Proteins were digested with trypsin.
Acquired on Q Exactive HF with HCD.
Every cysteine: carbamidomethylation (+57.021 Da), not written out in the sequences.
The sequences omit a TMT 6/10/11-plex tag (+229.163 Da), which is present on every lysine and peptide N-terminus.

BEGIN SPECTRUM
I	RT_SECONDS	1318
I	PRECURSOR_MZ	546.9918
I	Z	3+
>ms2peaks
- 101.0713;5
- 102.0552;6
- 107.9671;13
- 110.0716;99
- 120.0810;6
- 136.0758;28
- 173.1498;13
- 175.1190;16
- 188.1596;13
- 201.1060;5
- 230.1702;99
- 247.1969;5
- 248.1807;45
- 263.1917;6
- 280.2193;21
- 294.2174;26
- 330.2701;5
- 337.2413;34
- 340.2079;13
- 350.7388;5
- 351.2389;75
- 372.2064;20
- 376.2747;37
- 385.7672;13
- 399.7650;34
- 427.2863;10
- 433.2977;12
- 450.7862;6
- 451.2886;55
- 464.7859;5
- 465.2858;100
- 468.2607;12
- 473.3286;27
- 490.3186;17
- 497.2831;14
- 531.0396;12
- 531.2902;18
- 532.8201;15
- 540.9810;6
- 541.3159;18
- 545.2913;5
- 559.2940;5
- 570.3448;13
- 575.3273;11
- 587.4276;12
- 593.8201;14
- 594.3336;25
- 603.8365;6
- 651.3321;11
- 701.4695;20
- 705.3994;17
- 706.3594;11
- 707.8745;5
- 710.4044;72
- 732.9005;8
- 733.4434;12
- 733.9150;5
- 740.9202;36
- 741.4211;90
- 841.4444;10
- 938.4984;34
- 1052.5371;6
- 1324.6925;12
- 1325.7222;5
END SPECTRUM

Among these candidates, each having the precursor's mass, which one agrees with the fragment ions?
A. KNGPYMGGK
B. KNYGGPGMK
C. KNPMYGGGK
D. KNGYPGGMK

C: KNPMYGGGK. Matching the b and y ions to the spectrum gives 11 for A, 7 for B, 15 for C and 7 for D.

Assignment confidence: very high, 99%
Peaks accounted for: 376.2747 [y1] | 433.2977 [y2] | 490.3186 [y3] | 710.4044 [y5] | 841.4444 [y6] | 938.4984 [y7] | 1052.5371 [y8] | 587.4276 [b1] | 294.2174 [b1++] | 701.4695 [b2] | 351.2389 [b2++] | 399.7650 [b3++] | 465.2858 [b4++] | 575.3273 [b6++] | 603.8365 [b7++] | 541.3159 [precursor-NH3+++] | 136.0758 [imm(Y)] | 230.1702 [cleaved tag]